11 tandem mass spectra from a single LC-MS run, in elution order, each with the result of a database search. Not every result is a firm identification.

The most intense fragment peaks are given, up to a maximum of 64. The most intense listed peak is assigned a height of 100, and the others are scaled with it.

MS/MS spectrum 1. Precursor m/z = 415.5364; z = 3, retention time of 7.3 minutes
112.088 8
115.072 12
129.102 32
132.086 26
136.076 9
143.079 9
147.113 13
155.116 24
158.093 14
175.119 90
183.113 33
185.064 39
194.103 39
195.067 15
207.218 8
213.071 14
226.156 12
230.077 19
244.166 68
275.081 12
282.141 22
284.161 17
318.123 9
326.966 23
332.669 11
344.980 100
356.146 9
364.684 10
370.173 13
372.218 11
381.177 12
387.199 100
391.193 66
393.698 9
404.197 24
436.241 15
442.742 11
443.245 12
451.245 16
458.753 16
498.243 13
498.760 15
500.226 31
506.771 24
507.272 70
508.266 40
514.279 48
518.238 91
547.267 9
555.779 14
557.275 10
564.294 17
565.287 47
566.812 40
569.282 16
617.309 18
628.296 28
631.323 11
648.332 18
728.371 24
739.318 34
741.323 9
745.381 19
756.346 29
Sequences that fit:
* N(+0.98)NNRPSGISER (very likely)
* NN(+0.98)NRPSGISER (long shot)
Localization is not certain.
Molecular formula: C48H81N19O20
Bond coverage: 8 of 10
Neutral mass: 1243.587 Da
Fragment matches for the first candidate: y1 = 175.119, y3 = 391.193, y10(2+) = 565.287, y9(2+) = 508.266, b4 = 500.226, y7 = 745.381, b2 = 230.077, y6 = 648.332, y8(2+) = 451.245, y1-NH3 = 158.093, y7-NH3(2+) = 364.684, b7 = 741.323, immonium R-NH3 = 112.088

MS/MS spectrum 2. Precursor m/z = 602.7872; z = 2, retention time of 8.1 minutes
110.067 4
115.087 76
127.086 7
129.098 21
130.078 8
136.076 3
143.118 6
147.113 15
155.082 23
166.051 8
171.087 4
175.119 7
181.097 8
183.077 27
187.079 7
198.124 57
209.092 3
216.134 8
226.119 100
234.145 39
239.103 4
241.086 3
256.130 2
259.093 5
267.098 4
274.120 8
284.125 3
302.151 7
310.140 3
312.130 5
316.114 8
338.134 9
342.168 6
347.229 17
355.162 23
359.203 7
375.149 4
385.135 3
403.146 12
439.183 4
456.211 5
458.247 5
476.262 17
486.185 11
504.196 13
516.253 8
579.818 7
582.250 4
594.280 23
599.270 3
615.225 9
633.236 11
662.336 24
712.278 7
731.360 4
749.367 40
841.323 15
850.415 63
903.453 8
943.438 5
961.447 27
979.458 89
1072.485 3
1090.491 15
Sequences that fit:
* (+26.02)-AQETSGEEISK (very likely)
Bond coverage: 7 of 10
Neutral mass: 1203.560 Da
Fragment matches: b2 = 226.119, y9 = 979.458, y8 = 850.415, a2 = 198.124, y7 = 749.367, y2 = 234.145, y9-H2O = 961.447, y6 = 662.336, b3 = 355.162, p-NH3(2+) = 594.280, y3 = 347.229, y10-NH3 = 1090.491, y1 = 147.113, b8-NH3 = 841.323, int SGEE = 403.146, b3-NH3 = 338.134, int GEE = 316.114, y2-H2O = 216.134, b7-NH3 = 712.278, b4 = 456.211, int EE = 259.093, b6-H2O = 582.250, int ETSG = 375.149, b4-NH3 = 439.183, y7-H2O = 731.360, b2-NH3 = 209.092

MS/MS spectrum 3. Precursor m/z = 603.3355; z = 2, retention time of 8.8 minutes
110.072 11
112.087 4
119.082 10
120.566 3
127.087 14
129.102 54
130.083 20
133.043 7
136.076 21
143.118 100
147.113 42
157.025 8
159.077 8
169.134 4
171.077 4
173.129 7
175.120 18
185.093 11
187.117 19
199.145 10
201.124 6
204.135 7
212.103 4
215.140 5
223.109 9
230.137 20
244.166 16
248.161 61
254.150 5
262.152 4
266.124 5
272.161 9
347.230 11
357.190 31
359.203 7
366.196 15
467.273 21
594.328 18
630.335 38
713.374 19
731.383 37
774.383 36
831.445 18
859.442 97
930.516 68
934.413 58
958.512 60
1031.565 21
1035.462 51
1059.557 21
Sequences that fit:
* (+57.02)-RPGVYTQVTK (long shot)
Neutral mass: 1204.656 Da
Fragment matches: b7 = 859.442, a8 = 930.516, y2 = 248.161, b8 = 958.512, y1-H2O = 129.102, y1 = 147.113, b5 = 630.335, b6 = 731.383, b6-H2O(2+) = 357.190, b4 = 467.273, a9 = 1031.565, immonium Y = 136.076, b9 = 1059.557, b6-H2O = 713.374, a7 = 831.445, p-H2O(2+) = 594.328, b6(2+) = 366.196, y3 = 347.230, int VT-CO = 173.129, int VT = 201.124, int PGV = 254.150, immonium R-NH3 = 112.087

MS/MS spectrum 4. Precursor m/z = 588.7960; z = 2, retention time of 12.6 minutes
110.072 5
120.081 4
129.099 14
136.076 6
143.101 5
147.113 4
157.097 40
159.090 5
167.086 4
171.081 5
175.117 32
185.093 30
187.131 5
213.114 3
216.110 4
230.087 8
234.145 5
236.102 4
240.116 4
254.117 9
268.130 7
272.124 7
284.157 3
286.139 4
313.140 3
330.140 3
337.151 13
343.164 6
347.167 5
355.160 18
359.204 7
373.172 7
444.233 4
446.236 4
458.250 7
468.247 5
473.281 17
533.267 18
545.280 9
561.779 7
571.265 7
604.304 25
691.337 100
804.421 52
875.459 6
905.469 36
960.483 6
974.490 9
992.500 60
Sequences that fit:
* SPSTLSASVGDR (near certain)
Molecular formula: C47H81N15O20
Bond coverage: 10 of 11
Neutral mass: 1175.577 Da
Fragment matches: y7 = 691.337, y10 = 992.500, y8 = 804.421, a2 = 157.097, y9 = 905.469, y1 = 175.117, b2 = 185.093, y6 = 604.304, b4-H2O = 355.160, y5 = 533.267, y11(2+) = 545.280, y10-H2O = 974.490, b3 = 272.124, b4 = 373.172, int PST-H2O = 268.130, y3 = 347.167, b5-H2O = 468.247, y4 = 446.236, y9-H2O(2+) = 444.233, int PST = 286.139, y3-NH3 = 330.140

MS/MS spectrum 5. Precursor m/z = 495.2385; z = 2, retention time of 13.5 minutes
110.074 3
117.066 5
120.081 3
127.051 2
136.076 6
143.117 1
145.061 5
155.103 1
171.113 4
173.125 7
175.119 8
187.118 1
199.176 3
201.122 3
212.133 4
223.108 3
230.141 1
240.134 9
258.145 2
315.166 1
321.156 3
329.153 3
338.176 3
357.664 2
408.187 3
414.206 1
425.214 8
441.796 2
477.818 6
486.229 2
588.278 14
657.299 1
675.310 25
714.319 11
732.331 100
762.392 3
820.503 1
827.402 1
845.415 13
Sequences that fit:
* GSLGSYSYR (near certain)
Molecular formula: C43H64N12O15
Bond coverage: 6 of 8
Neutral mass: 988.462 Da
Fragment matches: y6 = 732.331, y5 = 675.310, y4 = 588.278, y7 = 845.415, y6-H2O = 714.319, b3-H2O = 240.134, y3 = 425.214, y1 = 175.119, immonium Y = 136.076, b2 = 145.061, a2 = 117.066, int LG = 171.113, y5-H2O(2+) = 329.153, int SL = 201.122, y3-NH3 = 408.187, y2-NH3 = 321.156, b2-H2O = 127.051, b3 = 258.145, p-H2O(2+) = 486.229, y6-H2O(2+) = 357.664, y7-H2O(2+) = 414.206, int LG-CO = 143.117, b4 = 315.166, y7-H2O = 827.402, y5-H2O = 657.299

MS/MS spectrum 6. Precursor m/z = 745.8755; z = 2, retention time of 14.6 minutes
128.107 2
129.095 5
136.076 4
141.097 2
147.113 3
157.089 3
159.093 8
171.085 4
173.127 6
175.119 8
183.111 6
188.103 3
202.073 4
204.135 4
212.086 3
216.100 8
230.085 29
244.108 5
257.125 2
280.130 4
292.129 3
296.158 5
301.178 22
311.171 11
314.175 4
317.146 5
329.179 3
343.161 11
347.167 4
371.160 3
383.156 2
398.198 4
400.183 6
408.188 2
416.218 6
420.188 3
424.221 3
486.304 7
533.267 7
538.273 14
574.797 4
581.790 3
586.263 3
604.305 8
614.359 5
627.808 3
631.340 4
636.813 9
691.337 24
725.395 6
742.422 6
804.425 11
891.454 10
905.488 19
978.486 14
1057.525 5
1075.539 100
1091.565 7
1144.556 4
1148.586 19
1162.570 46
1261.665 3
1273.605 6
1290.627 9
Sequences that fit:
* NDLGWYQQK(+57.02)PGK (likely)
Neutral mass: 1489.736 Da
Fragment matches: y7 = 905.488, y9 = 1148.586, b3 = 343.161, immonium W = 159.093, y4 = 486.304, y8 = 1091.565, b4 = 400.183, y6-NH3 = 725.395, y6 = 742.422, y5 = 614.359, y2 = 204.135, y9(2+) = 574.797, y10(2+) = 631.340, immonium Y = 136.076, int YQQ = 420.188, b5 = 586.263, y10 = 1261.665, y1 = 147.113, b4-NH3 = 383.156

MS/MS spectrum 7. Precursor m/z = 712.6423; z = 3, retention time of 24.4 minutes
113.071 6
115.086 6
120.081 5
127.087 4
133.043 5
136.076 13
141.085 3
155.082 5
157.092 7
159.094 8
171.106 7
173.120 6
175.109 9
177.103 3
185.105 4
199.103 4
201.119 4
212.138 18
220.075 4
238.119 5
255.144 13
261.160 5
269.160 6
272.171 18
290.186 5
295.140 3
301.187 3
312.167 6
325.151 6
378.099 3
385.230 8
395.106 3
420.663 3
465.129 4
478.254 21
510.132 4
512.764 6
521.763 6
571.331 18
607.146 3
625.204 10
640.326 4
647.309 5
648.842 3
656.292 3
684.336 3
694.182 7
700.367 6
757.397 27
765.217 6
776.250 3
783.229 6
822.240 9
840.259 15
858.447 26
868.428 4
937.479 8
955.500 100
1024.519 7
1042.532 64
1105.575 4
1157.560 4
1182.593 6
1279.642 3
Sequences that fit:
* C(+57.02)SM(+15.99)DDSAGPRSPTGEWLPR with an M+1 precursor (very likely)
Molecular formula: C87H135N27O32S2
Bond coverage: 9 of 18
Neutral mass: 2134.905 Da (M+1 peak)
Fragment matches: y8 = 955.500, y9 = 1042.532, y6 = 757.397, y7 = 858.447, y8(2+) = 478.254, y2 = 272.171, y4 = 571.331, y2-NH3 = 255.144, b8-H2O = 822.240, immonium W = 159.094, b6-H2O = 694.182, y9-H2O = 1024.519, b7-H2O = 765.217, b7 = 783.229, y9-H2O(2+) = 512.764, a1 = 133.043, int GP = 155.082, int GP-CO = 127.087, int SM(+15.99)DD = 465.129, a2 = 220.075, b4 = 510.132, int PTGEWL = 684.336, b5-H2O = 607.146, b3 = 395.106, b8-CH4SO = 776.250, int M(+15.99)DD = 378.099

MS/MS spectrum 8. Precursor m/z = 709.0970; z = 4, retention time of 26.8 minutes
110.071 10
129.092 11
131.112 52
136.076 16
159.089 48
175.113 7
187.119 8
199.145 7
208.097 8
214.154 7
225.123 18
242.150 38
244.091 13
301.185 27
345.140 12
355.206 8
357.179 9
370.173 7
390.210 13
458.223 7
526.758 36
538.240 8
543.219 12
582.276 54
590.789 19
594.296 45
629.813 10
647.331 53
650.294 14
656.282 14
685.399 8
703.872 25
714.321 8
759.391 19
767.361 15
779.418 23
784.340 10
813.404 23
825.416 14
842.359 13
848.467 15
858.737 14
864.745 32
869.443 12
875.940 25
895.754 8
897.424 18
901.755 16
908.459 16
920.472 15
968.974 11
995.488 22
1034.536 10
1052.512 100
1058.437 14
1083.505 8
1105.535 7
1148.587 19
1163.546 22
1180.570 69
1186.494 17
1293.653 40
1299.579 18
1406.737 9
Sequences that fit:
* LQSGTHC(+57.02)LWTDQLLQGSEK(+57.02)GFQSR (likely)
Neutral mass: 2832.359 Da
Fragment matches: y9 = 1052.512, y10 = 1180.570, y10-NH3(2+) = 582.276, y11(2+) = 647.331, immonium W = 159.089, y5 = 594.296, y11 = 1293.653, b2 = 242.150, y9(2+) = 526.758, y22(3+) = 864.745, a3 = 301.185, y12(2+) = 703.872, y15(2+) = 875.940, y6 = 779.418, y10-NH3 = 1163.546, y8 = 995.488, y13-NH3(2+) = 759.391, y10(2+) = 590.789, b2-NH3 = 225.123, b8 = 897.424, b11 = 1299.579, y7 = 908.459, y14(2+) = 825.416, b11(2+) = 650.294, int DQ = 244.091, y3 = 390.210, int TDQ = 345.140, y16(2+) = 968.974, b7 = 784.340, immonium H = 110.071, y12 = 1406.737, int DQL = 357.179, b9 = 1083.505, b12(2+) = 714.321, int TDQL = 458.223, y18(2+) = 1105.535, a2 = 214.154

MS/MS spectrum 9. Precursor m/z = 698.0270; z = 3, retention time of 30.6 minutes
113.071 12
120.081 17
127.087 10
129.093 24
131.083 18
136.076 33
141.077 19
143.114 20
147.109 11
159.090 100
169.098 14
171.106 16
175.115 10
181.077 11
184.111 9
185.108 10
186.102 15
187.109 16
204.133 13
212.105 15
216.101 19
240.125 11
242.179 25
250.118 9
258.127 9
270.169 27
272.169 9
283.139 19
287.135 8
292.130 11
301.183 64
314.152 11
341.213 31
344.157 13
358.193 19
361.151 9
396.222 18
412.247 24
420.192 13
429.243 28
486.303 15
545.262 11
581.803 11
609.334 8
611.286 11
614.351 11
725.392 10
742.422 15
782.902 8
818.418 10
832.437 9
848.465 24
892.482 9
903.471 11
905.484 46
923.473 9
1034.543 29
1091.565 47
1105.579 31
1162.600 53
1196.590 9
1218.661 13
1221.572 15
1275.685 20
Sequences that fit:
* ASQGISSWLAWYQQK(+57.02)PGK (very likely)
Molecular formula: C96H142N26O27
Bond coverage: 11 of 17
Neutral mass: 2091.059 Da
Fragment matches: immonium W = 159.090, y3 = 301.183, y9 = 1162.600, y8 = 1091.565, y7 = 905.484, immonium Y = 136.076, y10 = 1275.685, a2 = 131.083, y2-NH3 = 187.109, y6 = 742.422, y4 = 486.303, b4 = 344.157, y2 = 204.133, y9(2+) = 581.803, y15(2+) = 903.471, int YQ = 292.130, y6-NH3 = 725.392, y13(2+) = 818.418, int SSW = 361.151, b3 = 287.135

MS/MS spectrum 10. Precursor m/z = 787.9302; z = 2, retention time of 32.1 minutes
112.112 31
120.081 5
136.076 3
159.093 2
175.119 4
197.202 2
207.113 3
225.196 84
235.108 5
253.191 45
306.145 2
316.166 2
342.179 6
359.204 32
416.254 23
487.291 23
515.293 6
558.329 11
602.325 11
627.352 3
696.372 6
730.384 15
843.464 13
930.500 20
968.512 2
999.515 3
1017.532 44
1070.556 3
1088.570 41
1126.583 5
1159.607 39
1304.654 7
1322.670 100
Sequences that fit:
* (+26.02)-LIYAASSLQSGVPSR (likely)
Neutral mass: 1573.846 Da
Fragment matches: y13 = 1322.670, a2 = 225.196, b2 = 253.191, y10 = 1017.532, y11 = 1088.570, y12 = 1159.607, y3 = 359.204, a1 = 112.112, b3 = 416.254, b4 = 487.291, y9 = 930.500, y7 = 730.384, y8 = 843.464, b5 = 558.329, y6 = 602.325, y13-H2O = 1304.654, y3-NH3 = 342.179, y5 = 515.293, int YA = 235.108, y1 = 175.119, immonium Y = 136.076, int YA-CO = 207.113, y11-H2O = 1070.556, b6-H2O = 627.352, y10-H2O = 999.515, int YAA = 306.145

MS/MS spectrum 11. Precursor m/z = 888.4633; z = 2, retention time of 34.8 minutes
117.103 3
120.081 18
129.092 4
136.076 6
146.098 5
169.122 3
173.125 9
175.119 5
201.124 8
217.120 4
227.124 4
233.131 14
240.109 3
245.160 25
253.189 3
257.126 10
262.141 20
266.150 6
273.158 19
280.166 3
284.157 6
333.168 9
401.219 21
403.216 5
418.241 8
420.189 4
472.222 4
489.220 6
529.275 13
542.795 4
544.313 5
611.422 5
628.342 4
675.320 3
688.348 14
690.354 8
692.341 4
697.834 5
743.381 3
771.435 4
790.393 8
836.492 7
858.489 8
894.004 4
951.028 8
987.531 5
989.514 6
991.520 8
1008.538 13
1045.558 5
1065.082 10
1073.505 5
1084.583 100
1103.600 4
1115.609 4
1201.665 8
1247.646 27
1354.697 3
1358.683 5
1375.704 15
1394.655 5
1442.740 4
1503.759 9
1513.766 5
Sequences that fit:
* (+26.02)-VFQQYPESC(+57.02)PLIIR (very likely)
Bond coverage: 8 of 13
Neutral mass: 1774.912 Da
Fragment matches: y9 = 1084.583, y10 = 1247.646, b3 = 401.219, b2 = 273.158, immonium F = 120.081, y11 = 1375.704, b4 = 529.275, int QQ = 257.126, y12 = 1503.759, y7 = 858.489, immonium Y = 136.076, y11-NH3 = 1358.683, y1 = 175.119, y5 = 611.422, y8 = 987.531, b5 = 692.341, int QQY = 420.189, y9(2+) = 542.795, b5-NH3 = 675.320, y12-H2O(2+) = 743.381

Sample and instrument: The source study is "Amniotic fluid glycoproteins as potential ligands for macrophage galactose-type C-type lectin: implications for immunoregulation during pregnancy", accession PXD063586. Organism: Homo sapiens. The study tests whether human amniotic fluid glycoproteins bind the macrophage galactose-type C-type lectin (MGL, CLEC10A), a possible immunoregulatory route during pregnancy. Amniotic fluid proteins were isolated by MGL pull-down and by the GalNAc-binding lectins WFL and VVL, and identified by LC-MS/MS. MGL-isolated proteins were also separated by gel into fractions. Sample details: material: amniotic fluid. Peptides were generated by digestion with trypsin. Measured on Orbitrap Exploris 480.